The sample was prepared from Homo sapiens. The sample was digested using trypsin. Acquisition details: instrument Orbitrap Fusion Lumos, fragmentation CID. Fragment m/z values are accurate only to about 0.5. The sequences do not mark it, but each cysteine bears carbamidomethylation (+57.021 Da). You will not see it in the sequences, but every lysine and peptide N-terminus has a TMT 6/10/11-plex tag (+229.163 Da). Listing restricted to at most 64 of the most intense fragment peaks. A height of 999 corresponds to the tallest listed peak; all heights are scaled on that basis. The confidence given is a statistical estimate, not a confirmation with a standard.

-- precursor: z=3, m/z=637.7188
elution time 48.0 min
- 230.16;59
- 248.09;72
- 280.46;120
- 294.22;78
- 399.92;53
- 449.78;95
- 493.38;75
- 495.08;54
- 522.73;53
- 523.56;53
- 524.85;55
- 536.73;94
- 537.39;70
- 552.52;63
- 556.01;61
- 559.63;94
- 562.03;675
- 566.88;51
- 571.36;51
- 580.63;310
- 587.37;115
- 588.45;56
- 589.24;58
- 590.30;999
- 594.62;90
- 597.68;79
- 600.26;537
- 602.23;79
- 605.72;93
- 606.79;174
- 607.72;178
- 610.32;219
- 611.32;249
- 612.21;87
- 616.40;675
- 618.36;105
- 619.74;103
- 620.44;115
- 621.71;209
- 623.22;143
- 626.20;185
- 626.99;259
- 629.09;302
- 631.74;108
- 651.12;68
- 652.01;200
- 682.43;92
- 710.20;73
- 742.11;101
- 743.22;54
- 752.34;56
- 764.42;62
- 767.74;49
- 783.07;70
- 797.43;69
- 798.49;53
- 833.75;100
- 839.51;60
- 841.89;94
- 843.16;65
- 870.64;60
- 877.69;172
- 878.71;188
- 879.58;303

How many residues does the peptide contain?
Residue count: 14.

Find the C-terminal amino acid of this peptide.
Leucine or isoleucine, i.e. L/I.

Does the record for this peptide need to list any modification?
No modification to report.

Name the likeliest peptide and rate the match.
KPLTSSSAAPQRPI
Posterior probability: 99%
Close rivals: none

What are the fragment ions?
449.78 → b4(2+)
562.03 → b12(3+)
580.63 → b7(2+)
587.37 → b1
588.45 → b1 13C
610.32 → y5
631.74 → precursor-H2O(3+)
752.34 → y7
797.43 → b3
839.51 → y8
841.89 → b12(2+)

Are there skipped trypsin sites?
Zero.

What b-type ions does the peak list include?
b1, b3, b4, b7 and b12.

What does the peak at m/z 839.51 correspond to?
The signal at m/z 839.51 corresponds to y8, namely the last 8 residues (SAAPQRPI), charge 1+.

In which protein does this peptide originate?
Microtubule-associated protein RP/EB family member 1 (MAPRE1, Q15691), residues 151 to 164.